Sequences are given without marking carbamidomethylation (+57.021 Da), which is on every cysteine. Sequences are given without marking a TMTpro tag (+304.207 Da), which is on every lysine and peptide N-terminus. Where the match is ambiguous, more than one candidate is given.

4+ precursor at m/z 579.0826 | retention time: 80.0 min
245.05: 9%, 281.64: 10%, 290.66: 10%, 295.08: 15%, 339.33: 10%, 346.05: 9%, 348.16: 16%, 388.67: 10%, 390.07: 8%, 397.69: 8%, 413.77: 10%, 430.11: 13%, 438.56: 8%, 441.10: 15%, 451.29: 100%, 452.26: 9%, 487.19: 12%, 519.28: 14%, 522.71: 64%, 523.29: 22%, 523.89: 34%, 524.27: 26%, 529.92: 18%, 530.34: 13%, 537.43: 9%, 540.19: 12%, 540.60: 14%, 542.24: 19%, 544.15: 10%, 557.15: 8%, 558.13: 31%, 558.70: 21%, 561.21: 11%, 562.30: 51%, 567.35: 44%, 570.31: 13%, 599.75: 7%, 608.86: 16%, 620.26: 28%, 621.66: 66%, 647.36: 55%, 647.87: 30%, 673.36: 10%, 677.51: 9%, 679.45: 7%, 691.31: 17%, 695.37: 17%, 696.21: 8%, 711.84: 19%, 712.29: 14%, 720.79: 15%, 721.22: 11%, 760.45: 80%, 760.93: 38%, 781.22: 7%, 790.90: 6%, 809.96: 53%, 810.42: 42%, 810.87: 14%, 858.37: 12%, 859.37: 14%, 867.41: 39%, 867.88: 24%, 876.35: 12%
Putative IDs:
1. IPEPWRPLPEVDEK [firm, 99%]
Modified residues: only the fixed ones; Elemental formula: C95[13C]14H171N21[15N]4O29; Bond coverage: 6 of 13; From protein: Beta-lactamase (KY5_4029c, A0A291QC29); Residues: 343-356; Neutral mass: 2312.301 Da; Residues the ladder does not order: I1-P7, P9-E10
Fragment annotation: 451.29 y1; 695.37 y3; 567.35 y7(2+); 647.36 b8(2+); 760.45 b10(2+); 809.96 b11(2+); 867.41 b12(2+); 452.26 y1+i

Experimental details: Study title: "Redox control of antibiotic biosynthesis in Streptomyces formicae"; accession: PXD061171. The sample is from Streptomyces formicae. Recorded for this sample: material: whole-cell biomass; medium: SFM agar; time: 5 days growth. Proteolytic enzyme: trypsin. Acquisition: CID on Orbitrap Eclipse. Fragment tolerance: 0.5 m/z.